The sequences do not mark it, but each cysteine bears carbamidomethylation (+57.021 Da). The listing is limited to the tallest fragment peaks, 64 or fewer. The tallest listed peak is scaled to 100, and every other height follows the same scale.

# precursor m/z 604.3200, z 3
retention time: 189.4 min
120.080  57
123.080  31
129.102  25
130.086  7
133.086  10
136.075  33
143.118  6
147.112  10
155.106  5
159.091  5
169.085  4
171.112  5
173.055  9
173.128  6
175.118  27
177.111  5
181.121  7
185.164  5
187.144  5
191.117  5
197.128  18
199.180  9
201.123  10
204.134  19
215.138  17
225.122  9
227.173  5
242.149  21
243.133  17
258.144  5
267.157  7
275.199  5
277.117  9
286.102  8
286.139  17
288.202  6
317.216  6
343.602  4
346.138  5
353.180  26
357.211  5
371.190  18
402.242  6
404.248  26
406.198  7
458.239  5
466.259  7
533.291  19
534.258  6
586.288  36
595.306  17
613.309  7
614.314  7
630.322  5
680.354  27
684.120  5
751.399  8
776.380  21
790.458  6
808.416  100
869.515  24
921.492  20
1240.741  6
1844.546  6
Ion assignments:
y1 147.112
y2 204.134
y3 317.216
y4 404.248
y5 533.291
y6 680.354
y7 751.399
y8 808.416
y9 921.492
b2 243.133
b3 371.190
b6 776.380
y1-H2O 129.102
y1-NH3 130.086
y5-H2O²⁺ 258.144
b2-H2O 225.122
b3-H2O 353.180
b4-H2O 466.259
b5-H2O 595.306
a2 215.138
int(LG-CO) 143.118
int(LG) 171.112
int(SL-CO) 173.128
int(LL-CO) 199.180
int(SL) 201.123
int(LL) 227.173
int(LQ) 242.149
int(FE) 277.117
int(LEY) 406.198
Imm-F 120.080
Imm-Y 136.075
ID: ELQLEYLLGAFESLGK isolated at M+1 (highly likely)
Elemental formula: C84H132N18O26 | Calculated mass: 1808.9560 Da | Matched intensity: 65% | Protein match: Proteasome adapter and scaffold protein ECM29 (ECPAS, Q5VYK3) | Location: 1686-1701 | Organism: Homo sapiens | Measured neutral mass: 1809.938 Da (M+1 peak) | Order not fixed by the main ion series: E1-L2, L4-Y6

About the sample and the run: This one is from Homo sapiens. Method-development study that tests isoelectric focusing of peptides on immobilized pH gradient (IPG) strips as a first fractionation dimension for deep shotgun proteomics of HEK293 cells. Different strip types, strip cutting schemes (e.g. 6 versus 24 pieces), peptide loads (25 µg, 250 µg, 1 mg) and elution steps were compared, with unfractionated digests as reference. Experimental condition: run type: fraction series; strain: HEK293; material: cells; dose: 1 mg peptide; fraction: 02. Proteins were cut into peptides with trypsin. Fragmentation technique: HCD.